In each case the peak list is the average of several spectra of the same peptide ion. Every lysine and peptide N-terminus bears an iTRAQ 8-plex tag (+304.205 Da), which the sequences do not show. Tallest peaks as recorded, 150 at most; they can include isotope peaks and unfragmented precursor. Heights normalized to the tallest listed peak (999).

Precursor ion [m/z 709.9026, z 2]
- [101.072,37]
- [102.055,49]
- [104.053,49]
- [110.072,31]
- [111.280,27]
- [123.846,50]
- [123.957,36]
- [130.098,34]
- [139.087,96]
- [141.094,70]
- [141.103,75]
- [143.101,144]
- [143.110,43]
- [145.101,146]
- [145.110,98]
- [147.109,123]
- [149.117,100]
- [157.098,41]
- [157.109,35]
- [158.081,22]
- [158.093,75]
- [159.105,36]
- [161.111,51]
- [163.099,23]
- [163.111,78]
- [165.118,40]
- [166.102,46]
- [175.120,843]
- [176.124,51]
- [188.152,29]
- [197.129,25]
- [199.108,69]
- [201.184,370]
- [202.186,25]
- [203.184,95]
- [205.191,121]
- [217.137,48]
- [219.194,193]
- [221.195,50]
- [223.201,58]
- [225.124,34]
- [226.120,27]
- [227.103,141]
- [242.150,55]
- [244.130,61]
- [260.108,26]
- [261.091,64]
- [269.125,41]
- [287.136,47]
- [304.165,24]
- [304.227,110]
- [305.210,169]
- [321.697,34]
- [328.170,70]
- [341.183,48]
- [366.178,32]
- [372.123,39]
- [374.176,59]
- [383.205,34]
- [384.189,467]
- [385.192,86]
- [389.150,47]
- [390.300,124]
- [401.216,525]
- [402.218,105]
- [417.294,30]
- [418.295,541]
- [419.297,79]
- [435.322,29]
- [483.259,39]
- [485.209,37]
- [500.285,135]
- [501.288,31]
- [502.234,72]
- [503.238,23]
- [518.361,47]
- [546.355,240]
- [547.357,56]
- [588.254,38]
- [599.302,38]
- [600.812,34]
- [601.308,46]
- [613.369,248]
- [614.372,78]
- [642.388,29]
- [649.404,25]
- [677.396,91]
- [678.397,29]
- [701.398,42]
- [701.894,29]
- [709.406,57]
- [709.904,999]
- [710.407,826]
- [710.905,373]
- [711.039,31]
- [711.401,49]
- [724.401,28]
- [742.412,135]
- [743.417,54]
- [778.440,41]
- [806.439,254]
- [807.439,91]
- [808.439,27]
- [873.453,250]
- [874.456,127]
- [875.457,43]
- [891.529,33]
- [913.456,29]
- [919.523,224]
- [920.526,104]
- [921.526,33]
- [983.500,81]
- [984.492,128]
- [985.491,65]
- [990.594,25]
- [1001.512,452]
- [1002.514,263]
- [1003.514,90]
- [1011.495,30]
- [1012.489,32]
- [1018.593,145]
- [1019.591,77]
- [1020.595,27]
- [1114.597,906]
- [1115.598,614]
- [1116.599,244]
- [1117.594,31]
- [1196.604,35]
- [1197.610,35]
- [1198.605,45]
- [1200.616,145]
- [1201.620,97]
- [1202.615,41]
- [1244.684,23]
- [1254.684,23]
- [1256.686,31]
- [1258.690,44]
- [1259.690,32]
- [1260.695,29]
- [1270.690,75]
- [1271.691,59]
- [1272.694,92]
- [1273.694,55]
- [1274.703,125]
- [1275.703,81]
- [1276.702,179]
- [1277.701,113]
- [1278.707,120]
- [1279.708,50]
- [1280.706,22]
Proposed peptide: LQMELVPER
Confidence in the match: 99%
Could also be: n/a
Mods: only the fixed ones; Formula: C55[13C]7H107N16[15N]O18S; Calculated monoisotopic mass: 1417.7906 Da; Bond coverage: 8 of 8; From protein: DNA-directed RNA polymerase subunit beta (rpoB, P0A8V2); Organism: Escherichia coli; Residues the ladder does not order: none
What each peak is: 101.072 immonium Q | 102.055 immonium E | 104.053 immonium M | 157.109 y1-18 | 158.093 y1-17 | 175.120 y1 | 176.124 y1 M+1 | 197.129 internal VP | 199.108 internal PE-28 | 227.103 internal PE | 260.108 internal QM | 261.091 internal ME | 287.136 y2-17 | 304.165 y2 | 305.210 whole tag | 374.176 internal MEL | 383.205 y3-18 | 384.189 y3-17 | 385.192 y3-17 M+1 | 389.150 internal QME | 390.300 a1 | 401.216 y3 | 402.218 y3 M+1 | 418.295 b1 | 419.297 b1 M+1 | 483.259 y4-17 | 500.285 y4 | 501.288 y4 M+1 | 502.234 internal QMEL | 503.238 internal QMEL M+1 | 518.361 a2 | 546.355 b2 | 547.357 b2 M+1 | 613.369 y5 | 614.372 y5 M+1 | 649.404 a3 | 677.396 b3 | 678.397 b3 M+1 | 701.398 precursor-17(2+) | 701.894 precursor-17(2+) M+1 | 709.904 precursor(2+) | 710.407 precursor(2+) M+1 | 710.905 precursor(2+) M+2 | 711.401 precursor(2+) M+3 | 724.401 y6-18 | 742.412 y6 | 743.417 y6 M+1 | 778.440 a4 | 806.439 b4 | 807.439 b4 M+1 | 808.439 b4 M+2 | 873.453 y7 | 874.456 y7 M+1 | 875.457 y7 M+2 | 891.529 a5 | 919.523 b5 | 920.526 b5 M+1 | 921.526 b5 M+2 | 983.500 y8-18 | 984.492 y8-17 | 985.491 y8-17 M+1 | 990.594 a6 | 1001.512 y8 | 1002.514 y8 M+1 | 1003.514 y8 M+2 | 1018.593 b6 | 1019.591 b6 M+1 | 1020.595 b6 M+2 | 1244.684 b8

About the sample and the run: Sample organism: Escherichia coli. The spectra were recorded with HCD fragmentation.